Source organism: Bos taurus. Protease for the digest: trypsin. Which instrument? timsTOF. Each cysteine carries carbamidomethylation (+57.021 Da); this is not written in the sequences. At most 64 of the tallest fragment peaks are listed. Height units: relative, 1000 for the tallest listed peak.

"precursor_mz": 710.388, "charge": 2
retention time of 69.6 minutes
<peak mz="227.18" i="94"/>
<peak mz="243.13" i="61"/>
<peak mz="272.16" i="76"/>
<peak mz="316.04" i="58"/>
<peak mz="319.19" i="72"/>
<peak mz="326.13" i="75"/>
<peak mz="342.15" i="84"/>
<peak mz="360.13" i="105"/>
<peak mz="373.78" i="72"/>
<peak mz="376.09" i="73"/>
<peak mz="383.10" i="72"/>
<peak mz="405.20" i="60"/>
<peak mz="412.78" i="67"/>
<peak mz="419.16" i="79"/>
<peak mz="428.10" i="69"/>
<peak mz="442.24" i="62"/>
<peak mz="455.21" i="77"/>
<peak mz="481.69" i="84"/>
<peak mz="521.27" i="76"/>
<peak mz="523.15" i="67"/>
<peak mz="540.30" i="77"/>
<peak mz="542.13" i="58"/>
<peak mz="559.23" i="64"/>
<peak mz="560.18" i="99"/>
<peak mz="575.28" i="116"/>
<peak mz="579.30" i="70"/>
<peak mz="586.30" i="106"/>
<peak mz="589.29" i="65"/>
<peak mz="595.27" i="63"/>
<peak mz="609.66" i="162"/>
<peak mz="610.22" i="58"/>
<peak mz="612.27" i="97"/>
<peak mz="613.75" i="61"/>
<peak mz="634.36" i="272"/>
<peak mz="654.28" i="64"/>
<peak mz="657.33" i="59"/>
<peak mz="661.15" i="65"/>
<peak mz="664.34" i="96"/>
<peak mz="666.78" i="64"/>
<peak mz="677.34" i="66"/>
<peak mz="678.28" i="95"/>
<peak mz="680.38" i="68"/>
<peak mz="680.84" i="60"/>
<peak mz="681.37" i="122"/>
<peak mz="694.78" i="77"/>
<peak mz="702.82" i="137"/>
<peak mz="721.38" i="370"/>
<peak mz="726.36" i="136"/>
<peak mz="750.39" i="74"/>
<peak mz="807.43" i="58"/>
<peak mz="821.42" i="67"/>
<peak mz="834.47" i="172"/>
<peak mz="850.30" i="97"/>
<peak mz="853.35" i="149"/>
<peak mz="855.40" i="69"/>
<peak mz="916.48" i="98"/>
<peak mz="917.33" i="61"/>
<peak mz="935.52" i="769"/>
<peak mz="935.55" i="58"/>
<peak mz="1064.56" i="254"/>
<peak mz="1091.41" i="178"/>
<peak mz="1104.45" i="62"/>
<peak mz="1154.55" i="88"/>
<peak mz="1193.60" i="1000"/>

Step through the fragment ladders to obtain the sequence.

The precursor at m/z 710.388, charge 2+, has a neutral mass of 1418.761 Da.

y fragments, read from the C-terminus, starting with one water and one proton (19.018):
y(n) 319.19: +300.17 = a gap, not read here
y(n) 521.27: +202.08 = a gap (could be A + M, or T + T, in either order)
y(n) 634.36: +113.09 = L/I
y(n) 721.38: +87.02 = S
y(n) 834.47: +113.09 = L/I
y(n) 935.52: +101.05 = T
y(n) 1064.56: +129.04 = E
y(n) 1193.60: +129.04 = E
Whole peptide (MH+) minus the last y ion: 226.17 = maybe L/I + L/I

Putting the steps together: [226.17 Da]EETLSL[202.08 Da][300.17 Da]. This is not a full sequence. Any L could be I.

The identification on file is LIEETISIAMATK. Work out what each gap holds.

LI accounts for the 226.17 gap (calc. 226.168).
AM accounts for the 202.08 gap (calc. 202.078).
ATK accounts for the 300.17 gap (calc. 300.180).
Its calculated mass is 1418.769 Da, and the precursor gives 1418.761.

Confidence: 99%
Ions assigned: 1193.60 is y11 | 935.52 is y9 | 721.38 is y7 | 634.36 is y6 | 1064.56 is y10 | 834.47 is y8 | 586.30 is b5 | 272.16 is int SIA | 521.27 is y5 | 319.19 is y3